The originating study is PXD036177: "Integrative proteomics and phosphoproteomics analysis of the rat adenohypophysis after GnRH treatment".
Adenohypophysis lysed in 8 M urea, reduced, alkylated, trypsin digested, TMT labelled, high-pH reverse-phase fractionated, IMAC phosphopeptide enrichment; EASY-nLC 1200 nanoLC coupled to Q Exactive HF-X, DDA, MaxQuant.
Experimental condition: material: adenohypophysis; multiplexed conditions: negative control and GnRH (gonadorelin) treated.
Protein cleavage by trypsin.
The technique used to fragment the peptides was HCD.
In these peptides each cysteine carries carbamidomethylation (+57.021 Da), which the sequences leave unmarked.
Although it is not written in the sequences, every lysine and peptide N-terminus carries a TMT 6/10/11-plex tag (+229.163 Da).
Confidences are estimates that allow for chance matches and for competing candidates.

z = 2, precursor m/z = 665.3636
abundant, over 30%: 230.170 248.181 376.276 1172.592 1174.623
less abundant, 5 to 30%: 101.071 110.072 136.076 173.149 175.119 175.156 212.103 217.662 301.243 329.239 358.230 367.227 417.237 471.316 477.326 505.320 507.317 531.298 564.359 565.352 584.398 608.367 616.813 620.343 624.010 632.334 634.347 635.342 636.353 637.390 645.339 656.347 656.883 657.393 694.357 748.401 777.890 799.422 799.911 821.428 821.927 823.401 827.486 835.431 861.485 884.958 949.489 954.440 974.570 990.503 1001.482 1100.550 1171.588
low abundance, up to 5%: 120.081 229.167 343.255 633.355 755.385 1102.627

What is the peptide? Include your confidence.
VSDYEMK
Estimated confidence: very high

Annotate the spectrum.
136.076 [Y immonium]; 230.170 [cleaved tag]; 301.243 [a1+]; 329.239 [b1+]; 376.276 [y1+]; 507.317 [y2+]; 531.298 [b3+]; 636.353 [y3+]; 656.347 [prec-H2O++]; 694.357 [b4+]; 799.422 [y4+]; 823.401 [b5+]; 954.440 [b6+]; 1001.482 [y6+]

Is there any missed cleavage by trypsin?
There are none.

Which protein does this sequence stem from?
Proliferating cell nuclear antigen (Pcna, P04961), residues 111 to 117.

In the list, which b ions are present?
b1, b3, b4, b5 and b6.